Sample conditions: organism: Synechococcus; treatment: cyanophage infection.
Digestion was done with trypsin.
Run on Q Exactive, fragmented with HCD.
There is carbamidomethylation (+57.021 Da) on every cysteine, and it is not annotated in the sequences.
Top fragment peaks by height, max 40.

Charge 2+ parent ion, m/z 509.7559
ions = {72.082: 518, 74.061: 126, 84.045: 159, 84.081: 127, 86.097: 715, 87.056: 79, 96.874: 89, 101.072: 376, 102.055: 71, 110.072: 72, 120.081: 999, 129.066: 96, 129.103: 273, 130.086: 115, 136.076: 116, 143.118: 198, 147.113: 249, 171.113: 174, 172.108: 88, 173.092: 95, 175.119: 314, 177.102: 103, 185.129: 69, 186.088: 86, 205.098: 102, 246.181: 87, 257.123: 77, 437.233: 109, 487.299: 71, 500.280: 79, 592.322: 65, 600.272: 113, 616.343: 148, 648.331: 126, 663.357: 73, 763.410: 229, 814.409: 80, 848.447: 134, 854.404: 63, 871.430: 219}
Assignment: FGNQYYVK (99%)
PTMs: none; Molecular formula: C49H67N11O13; Calculated monoisotopic mass: 1017.4920 Da; Error: +5.2 ppm; Share of listed intensity explained: 52%; Bond coverage: 4 of 7; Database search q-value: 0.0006; Residues the ladder does not order: N3-Y6
Interpreted peaks: y1 147.11; y2 246.18; y6 814.41; y7 871.43; b2 205.10; y1-H2O 129.10; y1-NH3 130.09; y7-NH3 854.40; a2 177.10; imm. V 72.08; imm. Q-NH3 84.05; imm. K-NH3 84.08; imm. N 87.06; imm. Q 101.07; imm. F 120.08; imm. Y 136.08